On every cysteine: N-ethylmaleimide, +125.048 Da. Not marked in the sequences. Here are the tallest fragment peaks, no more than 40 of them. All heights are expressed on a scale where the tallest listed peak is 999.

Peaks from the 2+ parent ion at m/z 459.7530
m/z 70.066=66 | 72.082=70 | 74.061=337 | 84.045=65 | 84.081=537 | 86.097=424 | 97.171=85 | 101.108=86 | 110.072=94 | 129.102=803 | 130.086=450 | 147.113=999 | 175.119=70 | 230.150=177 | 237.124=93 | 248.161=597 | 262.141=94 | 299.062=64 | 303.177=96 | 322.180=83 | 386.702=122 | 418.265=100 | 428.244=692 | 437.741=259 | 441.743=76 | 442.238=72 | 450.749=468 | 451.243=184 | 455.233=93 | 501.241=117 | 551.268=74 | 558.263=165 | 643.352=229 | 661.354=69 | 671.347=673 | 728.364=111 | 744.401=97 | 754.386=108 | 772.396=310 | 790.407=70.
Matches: {"TRNEGLTK": "near certain"}
Matched intensity: 76%
Backbone bonds with an ion: 5 of 7
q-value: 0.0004
Measured neutral mass: 917.491 Da
Residues the ladder does not order: T1-R2, N3-E4
Fragment annotation: 74.061 a1, 84.045 immonium E-H2O, 84.081 immonium K-NH3, 86.097 immonium L/I, 101.108 immonium K, 129.102 y1-H2O, 130.086 y1-NH3, 147.113 y1, 230.150 y2-H2O, 248.161 y2, 386.702 b7++, 418.265 y4, 450.749 precursor-H2O++, 451.243 precursor-NH3++, 501.241 b4, 558.263 b5, 643.352 a6, 661.354 y6, 671.347 b6, 744.401 a7, 754.386 b7-H2O, 772.396 b7

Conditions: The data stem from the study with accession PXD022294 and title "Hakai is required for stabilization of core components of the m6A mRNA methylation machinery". The material is from Drosophila melanogaster. Sample details: strain: S2R+; material: cells; genotype: control knockdown (lacZ dsRNA). The peptides come from proteins digested with trypsin. Note that the data were acquired on Q Exactive Plus with HCD fragmentation.